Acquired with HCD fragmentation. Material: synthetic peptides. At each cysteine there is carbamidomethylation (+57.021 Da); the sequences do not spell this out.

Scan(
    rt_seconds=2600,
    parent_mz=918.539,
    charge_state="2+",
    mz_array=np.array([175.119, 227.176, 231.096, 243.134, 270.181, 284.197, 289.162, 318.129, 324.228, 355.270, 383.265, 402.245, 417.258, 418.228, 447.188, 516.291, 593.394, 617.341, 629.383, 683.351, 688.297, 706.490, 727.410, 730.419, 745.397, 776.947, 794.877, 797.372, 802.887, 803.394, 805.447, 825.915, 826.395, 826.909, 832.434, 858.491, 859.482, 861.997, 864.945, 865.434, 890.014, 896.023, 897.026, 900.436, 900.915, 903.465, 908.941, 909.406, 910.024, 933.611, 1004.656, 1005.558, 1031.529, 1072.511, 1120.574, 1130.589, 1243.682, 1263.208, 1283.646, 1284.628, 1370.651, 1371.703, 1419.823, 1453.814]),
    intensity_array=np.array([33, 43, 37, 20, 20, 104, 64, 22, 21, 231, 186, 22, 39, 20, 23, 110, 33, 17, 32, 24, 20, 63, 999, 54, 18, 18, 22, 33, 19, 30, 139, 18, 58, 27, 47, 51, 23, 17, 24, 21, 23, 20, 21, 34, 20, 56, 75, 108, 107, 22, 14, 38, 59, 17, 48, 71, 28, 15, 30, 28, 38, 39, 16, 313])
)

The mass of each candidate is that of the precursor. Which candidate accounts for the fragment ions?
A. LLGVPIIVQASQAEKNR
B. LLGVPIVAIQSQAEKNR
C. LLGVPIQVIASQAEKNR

LLGVPIIVQASQAEKNR, listed as A.

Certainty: 99%
Ion assignments: y1 175.119, y2 289.162, y3 417.258, y5 617.341, y6 745.397, y7 832.434, y8 903.465, y9 1031.529, y10 1130.589, y11 1243.682, y13 1453.814, y13^2 727.410, y14^2 776.947, y15^2 805.447, y16^2 861.997, b2 227.176, b3 284.197, b4 383.265, b6 593.394, b7 706.490, b9 933.611, b10 1004.656, b14 1419.823, a4 355.270, parent-NH3^2 910.024, internal LGV 270.181, internal PII 324.228